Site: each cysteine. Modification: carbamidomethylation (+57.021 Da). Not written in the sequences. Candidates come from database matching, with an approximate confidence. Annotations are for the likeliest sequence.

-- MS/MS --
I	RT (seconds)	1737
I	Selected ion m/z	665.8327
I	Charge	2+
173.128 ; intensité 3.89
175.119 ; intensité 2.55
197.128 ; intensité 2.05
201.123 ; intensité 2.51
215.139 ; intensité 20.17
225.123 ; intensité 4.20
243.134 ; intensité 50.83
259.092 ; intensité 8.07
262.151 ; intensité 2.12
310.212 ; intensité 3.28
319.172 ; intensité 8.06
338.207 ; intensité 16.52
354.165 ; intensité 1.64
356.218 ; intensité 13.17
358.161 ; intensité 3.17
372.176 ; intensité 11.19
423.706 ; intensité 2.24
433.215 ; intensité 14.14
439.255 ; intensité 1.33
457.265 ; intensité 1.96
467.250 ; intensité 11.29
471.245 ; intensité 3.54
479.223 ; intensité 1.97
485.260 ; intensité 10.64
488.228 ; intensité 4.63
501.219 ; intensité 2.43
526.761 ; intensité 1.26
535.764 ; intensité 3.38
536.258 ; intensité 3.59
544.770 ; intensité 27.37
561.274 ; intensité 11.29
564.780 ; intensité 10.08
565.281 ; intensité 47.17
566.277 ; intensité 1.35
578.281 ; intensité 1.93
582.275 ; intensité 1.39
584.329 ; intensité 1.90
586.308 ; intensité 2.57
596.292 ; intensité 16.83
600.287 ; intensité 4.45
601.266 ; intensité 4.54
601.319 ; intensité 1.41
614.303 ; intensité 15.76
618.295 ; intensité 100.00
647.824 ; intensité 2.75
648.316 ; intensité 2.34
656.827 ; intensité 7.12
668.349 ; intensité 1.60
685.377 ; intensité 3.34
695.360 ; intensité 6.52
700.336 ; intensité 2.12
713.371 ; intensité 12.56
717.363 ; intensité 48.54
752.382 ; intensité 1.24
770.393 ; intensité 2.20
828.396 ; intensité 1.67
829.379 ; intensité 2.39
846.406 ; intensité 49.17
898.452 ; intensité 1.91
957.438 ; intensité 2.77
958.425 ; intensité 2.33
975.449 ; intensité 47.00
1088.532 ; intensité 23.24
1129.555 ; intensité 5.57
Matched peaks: 175.119 (y1 +R); 262.151 (y2 +S); 319.172 (y3 +G); 433.215 (y4 +N); 561.274 (y5 +Q); 618.295 (y6 +G); 717.363 (y7 +V); 846.406 (y8 +E); 423.706 (y8(2+)); 975.449 (y9 +E); 488.228 (y9(2+)); 1088.532 (y10 +L); 544.770 (y10(2+)); 243.134 (b2 +EL); 356.218 (b3 +L); 485.260 (b4 +E); 614.303 (b5 +E); 713.371 (b6 +V); 770.393 (b7 +G); 898.452 (b8 +Q); 600.287 (y6-18); 601.266 (y6-17); 700.336 (y7-17); 828.396 (y8-18); 829.379 (y8-17); 957.438 (y9-18); 958.425 (y9-17); 479.223 (y9-18(2+)); 535.764 (y10-18(2+)); 536.258 (y10-17(2+)); 225.123 (b2-18); 338.207 (b3-18); 467.250 (b4-18); 596.292 (b5-18); 695.360 (b6-18); 752.382 (b7-18); 215.139 (a2); 457.265 (a4); 586.308 (a5); 685.377 (a6); 656.827 (p-18(2+)); 259.092 (internal-EE); 354.165 (internal-LEE-18); 358.161 (internal-EEV); 372.176 (internal-LEE); 471.245 (internal-LEEV)
Proposed peptide: ELLEEVGQNGSR
How sure: confident, 99%
Runners-up: none found
Modifications: none | Elemental formula: C54H91N17O22 | Error: -1.2 ppm | Bond coverage: 10 of 11 | Neutral mass: 1329.651 Da | Order taken from the database: E1-L2

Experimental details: Conditions of this sample: run type: standard. Fragmentation technique: HCD. No biological sample was used; the peptides were synthesised.